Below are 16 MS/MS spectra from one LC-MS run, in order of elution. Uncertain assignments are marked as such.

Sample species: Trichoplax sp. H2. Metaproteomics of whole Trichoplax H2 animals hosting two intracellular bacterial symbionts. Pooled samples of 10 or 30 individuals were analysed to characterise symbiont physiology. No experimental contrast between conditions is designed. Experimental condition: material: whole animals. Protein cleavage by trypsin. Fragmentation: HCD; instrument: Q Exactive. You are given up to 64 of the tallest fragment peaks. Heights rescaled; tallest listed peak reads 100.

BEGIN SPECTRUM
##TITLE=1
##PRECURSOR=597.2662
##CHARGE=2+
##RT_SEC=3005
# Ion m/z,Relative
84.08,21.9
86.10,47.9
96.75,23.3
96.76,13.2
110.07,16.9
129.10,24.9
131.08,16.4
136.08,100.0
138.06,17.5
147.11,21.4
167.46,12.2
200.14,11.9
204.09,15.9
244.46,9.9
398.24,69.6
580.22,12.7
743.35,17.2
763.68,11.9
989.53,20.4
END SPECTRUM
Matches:
  SAYENAC(+57.02)PPGK | 80%
  another sequence or form | 20%
Fragment annotation: 147.11 [y(1)] | 398.24 [y(4)] | 743.35 [y(7)] | 129.10 [y(1)-H2O] | 131.08 [a(2)] | 84.08 [imm(K-NH3)] | 136.08 [imm(Y)]

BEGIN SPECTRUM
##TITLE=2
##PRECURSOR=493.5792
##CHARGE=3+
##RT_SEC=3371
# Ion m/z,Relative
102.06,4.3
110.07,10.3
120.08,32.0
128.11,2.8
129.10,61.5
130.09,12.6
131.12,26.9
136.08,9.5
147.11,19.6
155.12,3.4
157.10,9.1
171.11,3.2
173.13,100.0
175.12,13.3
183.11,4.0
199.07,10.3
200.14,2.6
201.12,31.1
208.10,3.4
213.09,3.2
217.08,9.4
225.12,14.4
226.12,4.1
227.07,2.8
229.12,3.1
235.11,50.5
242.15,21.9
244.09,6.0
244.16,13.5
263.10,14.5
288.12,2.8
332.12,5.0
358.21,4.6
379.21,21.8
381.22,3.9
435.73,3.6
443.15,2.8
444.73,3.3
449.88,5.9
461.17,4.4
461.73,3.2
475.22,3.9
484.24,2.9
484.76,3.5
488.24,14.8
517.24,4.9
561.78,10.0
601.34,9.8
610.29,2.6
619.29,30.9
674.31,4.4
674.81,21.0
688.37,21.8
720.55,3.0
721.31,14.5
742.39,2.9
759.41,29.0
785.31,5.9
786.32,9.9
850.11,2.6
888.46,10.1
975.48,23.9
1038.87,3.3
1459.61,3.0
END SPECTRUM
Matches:
  IQDFSEASSRPNK | 99%
Fragment annotation: 147.11 [y(1)] | 358.21 [y(3)] | 601.34 [y(5)] | 688.37 [y(6)] | 759.41 [y(7)] | 888.46 [y(8)] | 444.73 [y(8)++] | 975.48 [y(9)] | 488.24 [y(9)++] | 561.78 [y(10)++] | 619.29 [y(11)++] | 242.15 [b(2)] | 129.10 [y(1)-H2O] | 130.09 [y(1)-NH3] | 435.73 [y(8)-H2O++] | 610.29 [y(11)-H2O++] | 674.31 [y(12)-H2O++] | 674.81 [y(12)-NH3++] | 225.12 [b(2)-NH3] | 288.12 [int(SEA)] | 102.06 [imm(E)] | 120.08 [imm(F)]

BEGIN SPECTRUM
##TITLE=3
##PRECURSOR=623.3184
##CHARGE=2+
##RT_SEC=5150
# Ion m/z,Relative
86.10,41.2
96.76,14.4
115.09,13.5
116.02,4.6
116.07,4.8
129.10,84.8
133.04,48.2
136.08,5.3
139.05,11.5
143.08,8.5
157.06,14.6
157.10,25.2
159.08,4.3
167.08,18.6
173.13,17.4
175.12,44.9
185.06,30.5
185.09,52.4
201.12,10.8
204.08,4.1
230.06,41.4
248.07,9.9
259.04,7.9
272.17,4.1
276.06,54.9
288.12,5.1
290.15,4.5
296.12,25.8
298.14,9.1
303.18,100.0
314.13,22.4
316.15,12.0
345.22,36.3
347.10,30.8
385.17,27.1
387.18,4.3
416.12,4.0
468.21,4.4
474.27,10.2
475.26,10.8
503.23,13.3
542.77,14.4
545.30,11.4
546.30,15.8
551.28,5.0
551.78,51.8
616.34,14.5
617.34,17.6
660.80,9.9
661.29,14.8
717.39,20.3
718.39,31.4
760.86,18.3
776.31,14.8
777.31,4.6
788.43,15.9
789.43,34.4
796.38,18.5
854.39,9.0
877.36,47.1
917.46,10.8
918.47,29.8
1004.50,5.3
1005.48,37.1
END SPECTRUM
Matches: no reliable match
A peptide near this m/z would explain some peaks: AAPSEATAAAIDR (2+, m/z 622.32): 143.08 [b(2)] | 175.12 [y(1)] | 290.15 [y(2)] | 474.27 [y(4)] | 545.30 [y(5)] | 616.34 [y(6)] | 717.39 [y(7)] | 1004.50 [y(10)]

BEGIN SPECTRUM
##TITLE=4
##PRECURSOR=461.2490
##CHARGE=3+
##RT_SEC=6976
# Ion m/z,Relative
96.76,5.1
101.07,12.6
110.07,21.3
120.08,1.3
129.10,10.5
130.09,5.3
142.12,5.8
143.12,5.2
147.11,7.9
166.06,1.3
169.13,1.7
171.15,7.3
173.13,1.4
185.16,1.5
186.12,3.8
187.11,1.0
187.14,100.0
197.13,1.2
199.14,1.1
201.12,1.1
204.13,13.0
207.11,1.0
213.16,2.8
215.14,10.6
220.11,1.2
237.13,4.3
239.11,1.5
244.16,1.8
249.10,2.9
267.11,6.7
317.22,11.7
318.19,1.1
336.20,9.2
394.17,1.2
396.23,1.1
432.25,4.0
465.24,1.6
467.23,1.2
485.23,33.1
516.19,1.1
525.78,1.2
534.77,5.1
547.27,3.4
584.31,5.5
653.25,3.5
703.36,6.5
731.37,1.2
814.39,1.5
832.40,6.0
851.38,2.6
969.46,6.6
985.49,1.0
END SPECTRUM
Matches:
  TIVVHEGVDDLGK | 99%
Fragment annotation: 147.11 [y(1)] | 204.13 [y(2)] | 317.22 [y(3)] | 432.25 [y(4)] | 547.27 [y(5)] | 703.36 [y(7)] | 832.40 [y(8)] | 969.46 [y(9)] | 485.23 [y(9)++] | 534.77 [y(10)++] | 584.31 [y(11)++] | 215.14 [b(2)] | 129.10 [y(1)-H2O] | 130.09 [y(1)-NH3] | 186.12 [y(2)-H2O] | 187.11 [y(2)-NH3] | 814.39 [y(8)-H2O] | 197.13 [b(2)-H2O] | 187.14 [a(2)] | 171.15 [int(VV-CO)] | 185.16 [int(IV-CO)] | 199.14 [int(VV)] | 213.16 [int(IV)] | 237.13 [int(VH)] | 239.11 [int(HE-CO)] | 249.10 [int(HE-H2O)] | 267.11 [int(HE)] | 336.20 [int(VVH)] | 465.24 [int(VVHE)] | 110.07 [imm(H)]

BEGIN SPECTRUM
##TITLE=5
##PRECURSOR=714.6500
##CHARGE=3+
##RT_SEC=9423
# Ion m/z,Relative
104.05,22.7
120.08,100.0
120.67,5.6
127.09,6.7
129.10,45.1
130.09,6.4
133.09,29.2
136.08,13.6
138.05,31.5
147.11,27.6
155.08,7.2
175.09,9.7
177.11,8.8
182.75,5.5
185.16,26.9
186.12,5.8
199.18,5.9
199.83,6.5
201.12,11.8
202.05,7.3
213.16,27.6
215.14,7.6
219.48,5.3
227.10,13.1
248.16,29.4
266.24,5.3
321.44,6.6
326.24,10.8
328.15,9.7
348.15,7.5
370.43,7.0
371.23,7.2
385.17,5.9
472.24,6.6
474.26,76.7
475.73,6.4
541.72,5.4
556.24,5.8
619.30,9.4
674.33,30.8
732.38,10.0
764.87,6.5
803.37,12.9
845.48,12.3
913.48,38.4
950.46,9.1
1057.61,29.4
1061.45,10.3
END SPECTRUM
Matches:
  AM(+15.99)NQEKDLDMFEAEPETK | 85%
  another sequence or form | 15%
Fragment annotation: 147.11 [y(1)] | 248.16 [y(2)] | 474.26 [y(4)] | 674.33 [y(6)] | 803.37 [y(7)] | 475.73 [y(8)++] | 1061.45 [b(9)] | 129.10 [y(1)-H2O] | 130.09 [y(1)-NH3] | 155.08 [b(2)-CH4SO] | 227.10 [int(EP)] | 328.15 [int(PET)] | 348.15 [int(FEA)] | 472.24 [int(KDLD)] | 104.05 [imm(M)] | 120.08 [imm(F)]

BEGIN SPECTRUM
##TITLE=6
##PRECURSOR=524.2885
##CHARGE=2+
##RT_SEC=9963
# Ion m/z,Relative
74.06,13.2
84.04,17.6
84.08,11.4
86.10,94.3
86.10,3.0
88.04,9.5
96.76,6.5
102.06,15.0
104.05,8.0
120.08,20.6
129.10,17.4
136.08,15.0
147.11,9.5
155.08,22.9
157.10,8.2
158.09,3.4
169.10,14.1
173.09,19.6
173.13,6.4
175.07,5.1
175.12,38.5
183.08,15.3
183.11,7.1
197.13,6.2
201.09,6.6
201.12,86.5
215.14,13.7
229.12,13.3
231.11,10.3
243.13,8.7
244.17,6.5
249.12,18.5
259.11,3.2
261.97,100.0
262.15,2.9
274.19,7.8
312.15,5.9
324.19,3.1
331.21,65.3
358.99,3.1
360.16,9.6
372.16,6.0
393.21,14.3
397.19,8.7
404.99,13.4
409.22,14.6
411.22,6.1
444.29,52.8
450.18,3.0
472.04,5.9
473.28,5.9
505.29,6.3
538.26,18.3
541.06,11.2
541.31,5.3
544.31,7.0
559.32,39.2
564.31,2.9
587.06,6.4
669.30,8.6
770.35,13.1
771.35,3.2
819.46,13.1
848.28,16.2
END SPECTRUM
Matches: none found

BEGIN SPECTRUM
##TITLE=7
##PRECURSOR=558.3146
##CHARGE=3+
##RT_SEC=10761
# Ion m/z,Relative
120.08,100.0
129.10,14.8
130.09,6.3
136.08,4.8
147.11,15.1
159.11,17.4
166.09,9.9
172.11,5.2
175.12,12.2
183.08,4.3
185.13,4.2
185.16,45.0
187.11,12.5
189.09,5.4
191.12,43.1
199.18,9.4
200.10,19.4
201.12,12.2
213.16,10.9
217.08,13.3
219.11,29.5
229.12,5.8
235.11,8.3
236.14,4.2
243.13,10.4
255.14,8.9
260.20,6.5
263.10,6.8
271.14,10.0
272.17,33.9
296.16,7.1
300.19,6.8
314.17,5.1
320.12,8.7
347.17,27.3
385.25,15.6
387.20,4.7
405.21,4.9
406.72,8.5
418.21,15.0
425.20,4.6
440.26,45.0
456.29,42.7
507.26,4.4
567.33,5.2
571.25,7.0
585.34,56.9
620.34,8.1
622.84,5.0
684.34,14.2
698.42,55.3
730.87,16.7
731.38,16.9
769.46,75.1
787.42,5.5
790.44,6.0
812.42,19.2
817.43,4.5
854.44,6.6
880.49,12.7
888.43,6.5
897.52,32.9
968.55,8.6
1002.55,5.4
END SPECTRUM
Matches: none found

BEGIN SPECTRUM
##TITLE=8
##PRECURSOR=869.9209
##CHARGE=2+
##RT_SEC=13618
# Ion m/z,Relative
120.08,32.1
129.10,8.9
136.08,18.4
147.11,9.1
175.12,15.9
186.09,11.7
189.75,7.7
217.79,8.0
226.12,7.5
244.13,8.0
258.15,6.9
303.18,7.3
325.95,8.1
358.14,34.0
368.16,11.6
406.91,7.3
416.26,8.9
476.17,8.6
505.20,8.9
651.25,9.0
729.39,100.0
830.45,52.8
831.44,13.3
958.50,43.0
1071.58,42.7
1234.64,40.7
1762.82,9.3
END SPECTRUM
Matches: unknown

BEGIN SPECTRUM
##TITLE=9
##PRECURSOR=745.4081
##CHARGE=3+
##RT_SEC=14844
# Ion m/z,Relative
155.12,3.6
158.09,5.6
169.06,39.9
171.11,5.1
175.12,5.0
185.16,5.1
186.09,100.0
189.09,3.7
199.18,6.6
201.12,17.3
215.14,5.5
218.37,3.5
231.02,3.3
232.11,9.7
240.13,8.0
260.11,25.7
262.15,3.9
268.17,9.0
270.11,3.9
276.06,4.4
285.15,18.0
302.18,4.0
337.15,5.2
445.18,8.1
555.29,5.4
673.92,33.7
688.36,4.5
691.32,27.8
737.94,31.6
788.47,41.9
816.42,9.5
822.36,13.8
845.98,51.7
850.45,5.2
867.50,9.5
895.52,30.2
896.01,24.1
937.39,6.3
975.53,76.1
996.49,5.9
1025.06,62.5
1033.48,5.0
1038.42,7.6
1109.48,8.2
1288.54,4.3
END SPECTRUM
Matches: unknown

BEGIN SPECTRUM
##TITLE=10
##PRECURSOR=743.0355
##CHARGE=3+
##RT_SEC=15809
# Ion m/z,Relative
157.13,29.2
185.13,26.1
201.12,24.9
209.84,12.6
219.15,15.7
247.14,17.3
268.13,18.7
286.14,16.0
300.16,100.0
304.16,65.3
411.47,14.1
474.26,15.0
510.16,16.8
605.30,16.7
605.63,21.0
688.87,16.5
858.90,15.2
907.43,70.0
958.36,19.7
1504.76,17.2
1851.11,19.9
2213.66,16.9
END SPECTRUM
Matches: unassigned

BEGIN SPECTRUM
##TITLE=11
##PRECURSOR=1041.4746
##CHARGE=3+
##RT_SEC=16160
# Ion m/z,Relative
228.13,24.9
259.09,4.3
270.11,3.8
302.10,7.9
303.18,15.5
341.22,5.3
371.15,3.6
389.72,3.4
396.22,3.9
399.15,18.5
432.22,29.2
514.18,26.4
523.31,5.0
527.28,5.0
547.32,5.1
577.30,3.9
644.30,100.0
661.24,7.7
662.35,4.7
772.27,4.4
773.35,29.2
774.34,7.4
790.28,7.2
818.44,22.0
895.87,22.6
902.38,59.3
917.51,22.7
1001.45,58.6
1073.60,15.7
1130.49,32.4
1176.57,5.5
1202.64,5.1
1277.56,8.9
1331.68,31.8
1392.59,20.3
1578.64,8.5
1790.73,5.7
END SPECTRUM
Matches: not identified

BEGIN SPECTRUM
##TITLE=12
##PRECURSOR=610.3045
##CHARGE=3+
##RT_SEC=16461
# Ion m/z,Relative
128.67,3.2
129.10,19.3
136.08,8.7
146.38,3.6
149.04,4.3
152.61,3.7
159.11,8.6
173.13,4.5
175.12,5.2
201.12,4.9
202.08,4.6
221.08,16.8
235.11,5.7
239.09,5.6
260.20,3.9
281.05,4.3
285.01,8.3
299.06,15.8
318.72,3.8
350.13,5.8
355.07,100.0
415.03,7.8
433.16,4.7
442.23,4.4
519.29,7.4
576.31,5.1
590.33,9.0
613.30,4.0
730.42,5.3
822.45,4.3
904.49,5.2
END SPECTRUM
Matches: no reliable match

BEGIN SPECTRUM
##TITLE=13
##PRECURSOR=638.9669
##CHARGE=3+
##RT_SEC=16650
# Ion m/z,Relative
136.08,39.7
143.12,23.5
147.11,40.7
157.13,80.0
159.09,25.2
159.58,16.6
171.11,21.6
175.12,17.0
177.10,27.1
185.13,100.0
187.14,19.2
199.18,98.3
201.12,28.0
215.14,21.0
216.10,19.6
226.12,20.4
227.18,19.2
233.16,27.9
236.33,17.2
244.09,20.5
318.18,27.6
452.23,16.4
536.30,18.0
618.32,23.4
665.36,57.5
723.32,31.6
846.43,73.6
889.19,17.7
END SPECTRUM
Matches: unidentified

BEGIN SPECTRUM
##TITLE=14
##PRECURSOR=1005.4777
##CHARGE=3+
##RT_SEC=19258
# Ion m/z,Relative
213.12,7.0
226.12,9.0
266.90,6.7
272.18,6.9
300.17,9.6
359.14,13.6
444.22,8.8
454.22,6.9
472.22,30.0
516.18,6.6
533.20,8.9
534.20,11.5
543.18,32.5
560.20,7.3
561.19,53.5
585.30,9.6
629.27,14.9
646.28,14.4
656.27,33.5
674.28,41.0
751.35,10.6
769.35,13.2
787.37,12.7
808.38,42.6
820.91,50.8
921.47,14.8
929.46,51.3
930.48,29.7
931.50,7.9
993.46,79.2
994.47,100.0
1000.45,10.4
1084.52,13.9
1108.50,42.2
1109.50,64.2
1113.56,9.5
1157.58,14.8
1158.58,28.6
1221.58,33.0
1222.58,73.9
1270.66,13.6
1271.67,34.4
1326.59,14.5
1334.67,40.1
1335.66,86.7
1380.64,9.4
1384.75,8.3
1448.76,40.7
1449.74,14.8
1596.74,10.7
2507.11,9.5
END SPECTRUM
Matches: no reliable match

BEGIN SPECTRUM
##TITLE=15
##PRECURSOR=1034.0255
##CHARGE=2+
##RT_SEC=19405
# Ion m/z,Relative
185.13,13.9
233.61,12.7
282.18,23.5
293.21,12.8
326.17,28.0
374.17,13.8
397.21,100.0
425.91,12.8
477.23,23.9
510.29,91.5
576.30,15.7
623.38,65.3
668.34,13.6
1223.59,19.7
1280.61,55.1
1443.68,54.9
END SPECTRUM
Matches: none found

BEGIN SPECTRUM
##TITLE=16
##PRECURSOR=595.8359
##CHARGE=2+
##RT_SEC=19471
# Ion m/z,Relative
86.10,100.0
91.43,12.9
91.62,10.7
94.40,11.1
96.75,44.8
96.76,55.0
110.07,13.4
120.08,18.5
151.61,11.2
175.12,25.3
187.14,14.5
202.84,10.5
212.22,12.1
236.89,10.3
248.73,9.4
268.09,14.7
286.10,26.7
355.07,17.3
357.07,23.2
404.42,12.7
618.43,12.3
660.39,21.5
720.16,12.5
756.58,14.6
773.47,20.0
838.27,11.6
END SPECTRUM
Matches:
  RKDFLLDQR | 45%
  another sequence or form | 55%
Fragment annotation: 175.12 [y(1)] | 660.39 [b(5)] | 773.47 [b(6)] | 86.10 [imm(L/I)] | 120.08 [imm(F)]